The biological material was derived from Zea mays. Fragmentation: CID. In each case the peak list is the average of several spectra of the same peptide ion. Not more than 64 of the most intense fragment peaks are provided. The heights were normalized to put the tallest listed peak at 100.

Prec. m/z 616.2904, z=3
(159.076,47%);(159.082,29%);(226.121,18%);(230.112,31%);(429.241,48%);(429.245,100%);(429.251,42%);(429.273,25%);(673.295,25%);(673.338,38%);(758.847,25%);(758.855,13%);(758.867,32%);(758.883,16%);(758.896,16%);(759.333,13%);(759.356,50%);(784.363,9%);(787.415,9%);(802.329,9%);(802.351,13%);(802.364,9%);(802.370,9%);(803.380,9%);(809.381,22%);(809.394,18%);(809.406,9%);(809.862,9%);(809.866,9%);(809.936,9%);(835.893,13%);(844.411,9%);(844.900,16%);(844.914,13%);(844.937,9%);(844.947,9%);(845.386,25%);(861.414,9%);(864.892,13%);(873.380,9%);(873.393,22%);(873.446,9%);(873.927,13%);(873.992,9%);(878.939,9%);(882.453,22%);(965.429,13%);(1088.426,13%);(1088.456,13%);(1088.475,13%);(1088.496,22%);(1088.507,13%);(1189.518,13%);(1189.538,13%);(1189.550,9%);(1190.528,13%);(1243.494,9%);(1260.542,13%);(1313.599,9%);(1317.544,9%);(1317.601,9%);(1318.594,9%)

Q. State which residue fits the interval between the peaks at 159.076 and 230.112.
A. Here the gap is 71.036, a match for alanine (A) with its residue mass of 71.037.

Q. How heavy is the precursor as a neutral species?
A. The expression (m/z − 1.00728) × 3 evaluates to 1845.849 Da.

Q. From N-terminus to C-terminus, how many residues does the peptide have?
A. It has 17 residues.

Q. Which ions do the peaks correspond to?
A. y4 = 429.25; y6 +ED = 673.30; y7 +E = 802.36; y8 +Y = 965.43; y13 2+ = 758.86; y14 2+ +T = 809.38; y15 2+ +A = 844.90; y16 2+ +G = 873.39; b2 +TG = 159.08; b3 +A = 230.11; b9 = 882.45; y7-H2O = 784.36; y15-H2O 2+ = 835.89; y16-NH3 2+ = 864.89; y7 13C = 803.38

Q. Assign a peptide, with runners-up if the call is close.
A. TGATPRPSNYEEDPQGK
Conf.: firm, 99%

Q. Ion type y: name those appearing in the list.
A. y4, y6, y7, y8, y13, y14, y15 and y16.

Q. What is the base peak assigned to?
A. m/z 429.245 = y4; the last 4 residues (PQGK), charge 1+.